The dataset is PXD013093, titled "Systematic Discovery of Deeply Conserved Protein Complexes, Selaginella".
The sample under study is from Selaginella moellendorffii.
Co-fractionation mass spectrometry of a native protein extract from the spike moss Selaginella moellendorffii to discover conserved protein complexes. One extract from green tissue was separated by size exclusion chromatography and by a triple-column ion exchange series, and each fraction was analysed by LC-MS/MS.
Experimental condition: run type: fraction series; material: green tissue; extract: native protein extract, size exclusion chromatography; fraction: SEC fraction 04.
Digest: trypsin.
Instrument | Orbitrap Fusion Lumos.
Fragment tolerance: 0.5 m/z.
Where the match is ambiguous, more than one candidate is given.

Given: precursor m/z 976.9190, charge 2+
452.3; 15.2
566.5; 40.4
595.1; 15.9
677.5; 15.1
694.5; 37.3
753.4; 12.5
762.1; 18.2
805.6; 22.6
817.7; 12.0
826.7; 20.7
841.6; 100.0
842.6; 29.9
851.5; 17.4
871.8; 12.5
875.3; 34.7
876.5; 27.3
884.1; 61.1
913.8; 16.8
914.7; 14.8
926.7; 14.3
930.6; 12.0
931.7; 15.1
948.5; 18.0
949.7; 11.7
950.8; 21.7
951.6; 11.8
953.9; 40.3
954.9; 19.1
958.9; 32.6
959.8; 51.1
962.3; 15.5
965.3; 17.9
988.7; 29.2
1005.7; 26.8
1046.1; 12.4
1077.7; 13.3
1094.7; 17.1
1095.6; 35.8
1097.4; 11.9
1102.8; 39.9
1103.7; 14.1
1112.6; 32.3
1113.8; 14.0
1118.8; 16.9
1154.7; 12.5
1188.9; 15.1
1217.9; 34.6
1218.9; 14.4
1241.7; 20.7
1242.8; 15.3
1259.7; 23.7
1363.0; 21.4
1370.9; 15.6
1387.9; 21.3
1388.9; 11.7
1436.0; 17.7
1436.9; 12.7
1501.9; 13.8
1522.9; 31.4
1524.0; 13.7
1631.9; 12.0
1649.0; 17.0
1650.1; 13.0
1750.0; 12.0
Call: SVDESW[Dioxidation]DNFFQNFTGK [90%]
PTMs: dioxidation on W6
Mass error: +0.5 ppm
Cleavages seen: 11 of 15
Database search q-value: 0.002
Marked peaks:
- 452.3: y4
- 566.5: y5
- 694.5: y6
- 841.6: y7
- 988.7: y8
- 1102.8: y9
- 1217.9: y10
- 1522.9: y12
- 762.1: y12^2
- 826.7: y13^2
- 884.1: y14^2
- 851.5: b7
- 1112.6: b9
- 1259.7: b10
- 1387.9: b11
- 1501.9: b12
- 1750.0: b14
- 677.5: y6-NH3
- 817.7: y13-H2O^2
- 875.3: y14-H2O^2
- 948.5: b8-NH3
- 1094.7: b9-H2O
- 1095.6: b9-NH3
- 1241.7: b10-H2O
- 1631.9: b13-NH3
- 842.6: y7 isotope
- 1103.7: y9 isotope
- 1218.9: y10 isotope
- 1242.8: b10-H2O isotope
- 1388.9: b11 isotope
- 1524.0: y12 isotope